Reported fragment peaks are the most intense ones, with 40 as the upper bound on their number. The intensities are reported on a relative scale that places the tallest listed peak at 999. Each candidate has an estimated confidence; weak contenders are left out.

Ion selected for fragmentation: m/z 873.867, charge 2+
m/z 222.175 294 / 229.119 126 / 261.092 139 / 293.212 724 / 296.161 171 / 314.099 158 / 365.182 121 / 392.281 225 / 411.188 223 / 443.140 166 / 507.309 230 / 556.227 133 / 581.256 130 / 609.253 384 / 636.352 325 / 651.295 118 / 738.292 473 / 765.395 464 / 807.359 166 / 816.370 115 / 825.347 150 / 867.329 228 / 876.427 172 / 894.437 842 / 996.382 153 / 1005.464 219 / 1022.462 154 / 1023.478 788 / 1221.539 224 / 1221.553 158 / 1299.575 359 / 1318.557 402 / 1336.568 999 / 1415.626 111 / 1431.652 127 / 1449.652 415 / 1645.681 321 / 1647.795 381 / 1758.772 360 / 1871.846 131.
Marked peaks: 222.175 = y(2) | 293.212 = y(3) | 392.281 = y(4) | 507.309 = y(5) | 636.352 = y(6) | 765.395 = y(7) | 894.437 = y(8) | 1023.478 = y(9) | 876.427 = y(8)-H2O | 1005.464 = y(9)-H2O | 1221.539 = y(11)-H3PO4 | 1336.568 = y(12)-H3PO4 | 1449.652 = y(13)-H3PO4 | 296.161 = b(3)-NH3 | 411.188 = b(4)-NH3 | 229.119 = int LD
Putative IDs: {"QALDS[+79.9663]EEEEEDVAAK[+4.0251]": "99%"}
Chemical formula: C67H104[2H]4N17O35P
Intensity explained: 56%
Bond coverage: 8 of 14
From protein: Reticulophagy regulator 2 (RETREG2, Q8NC44)
Location: 381-395
Neutral mass: 1745.719 Da

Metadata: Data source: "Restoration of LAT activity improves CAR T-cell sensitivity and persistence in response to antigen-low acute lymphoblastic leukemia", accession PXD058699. Sampled organism(s): Homo sapiens. The sample was digested using trypsin. Data acquired on Q Exactive HF-X. The software merged each recognised isotope cluster into one peak at charge 1.